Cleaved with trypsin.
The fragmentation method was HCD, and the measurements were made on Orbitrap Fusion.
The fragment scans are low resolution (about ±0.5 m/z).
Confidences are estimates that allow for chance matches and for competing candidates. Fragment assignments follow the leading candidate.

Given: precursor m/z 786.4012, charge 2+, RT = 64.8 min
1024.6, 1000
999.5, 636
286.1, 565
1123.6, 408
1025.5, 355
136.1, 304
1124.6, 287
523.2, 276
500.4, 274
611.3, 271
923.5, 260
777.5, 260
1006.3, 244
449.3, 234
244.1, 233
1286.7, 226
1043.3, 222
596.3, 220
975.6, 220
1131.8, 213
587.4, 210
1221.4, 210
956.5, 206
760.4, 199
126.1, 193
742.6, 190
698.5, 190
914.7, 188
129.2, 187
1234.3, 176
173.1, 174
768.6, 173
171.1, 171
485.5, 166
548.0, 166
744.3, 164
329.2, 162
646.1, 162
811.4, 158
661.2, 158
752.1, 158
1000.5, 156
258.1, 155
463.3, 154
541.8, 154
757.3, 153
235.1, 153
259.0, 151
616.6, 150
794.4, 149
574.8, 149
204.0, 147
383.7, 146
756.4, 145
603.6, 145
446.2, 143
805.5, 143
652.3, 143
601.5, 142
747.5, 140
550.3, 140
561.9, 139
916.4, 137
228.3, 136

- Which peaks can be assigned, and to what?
  y5 523.2; y8 +ASI 794.4; y9 +E 923.5; y10 +T 1024.6; y11 +V 1123.6; y12 +Y 1286.7; b2 +DG 173.1; b3 +L 286.1; b4 +Y 449.3; y1-H2O 129.2; b7-H2O 760.4; precursor-H2O^2 777.5; immonium Y 136.1; y10 isotope 1025.5; y11 isotope 1124.6

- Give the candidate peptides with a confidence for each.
  DGLYVTEASIGATFK 0.99

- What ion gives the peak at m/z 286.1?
  m/z 286.1 is assigned as b3, that is, the first 3 residues (DGL), charge 1+.

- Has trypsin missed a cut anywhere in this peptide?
  None were missed.

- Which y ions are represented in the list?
  y5, y8, y9, y10, y11 and y12.

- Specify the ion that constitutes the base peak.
  The identity of the m/z 1024.6 peak is y10: the last 10 residues (TEASIGATFK), charge 1+.